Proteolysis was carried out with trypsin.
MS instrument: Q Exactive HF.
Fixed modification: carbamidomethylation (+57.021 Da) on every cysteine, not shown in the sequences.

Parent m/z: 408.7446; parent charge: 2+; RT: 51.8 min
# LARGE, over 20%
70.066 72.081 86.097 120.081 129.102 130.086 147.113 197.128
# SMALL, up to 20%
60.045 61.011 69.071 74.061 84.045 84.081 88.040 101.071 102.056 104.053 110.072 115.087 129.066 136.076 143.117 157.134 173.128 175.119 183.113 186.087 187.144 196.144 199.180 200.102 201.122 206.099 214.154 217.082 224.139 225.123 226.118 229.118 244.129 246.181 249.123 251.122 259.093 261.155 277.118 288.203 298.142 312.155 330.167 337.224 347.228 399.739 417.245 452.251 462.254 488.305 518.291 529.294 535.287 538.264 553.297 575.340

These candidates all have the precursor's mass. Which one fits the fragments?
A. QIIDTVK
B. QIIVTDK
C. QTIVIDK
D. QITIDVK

Answer: A (QIIDTVK). Number of matched b and y ions: 5 for A, 3 for B, 1 for C and 3 for D.

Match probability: 0.99
Labelled peaks: y1 +K = 147.113; y2 +V = 246.181; y3 +T = 347.228; y4 +D = 462.254; y5 +I = 575.340; y1-H2O = 129.102; y1-NH3 = 130.086; b2-H2O = 224.139; b2-NH3 = 225.123; b3-H2O = 337.224; b4-H2O = 452.251; b5-H2O = 553.297; a1 = 101.071; a2 = 214.154; precursor-H2O++ = 399.739; internal TV-CO = 173.128; internal TV-H2O = 183.113; internal TV = 201.122; internal DT = 217.082; internal ID = 229.118; internal IDT-H2O = 312.155; internal IDT = 330.167; immonium V = 72.081; immonium T = 74.061; immonium Q-NH3 = 84.045; immonium K-NH3 = 84.081; immonium L/I = 86.097; immonium D = 88.040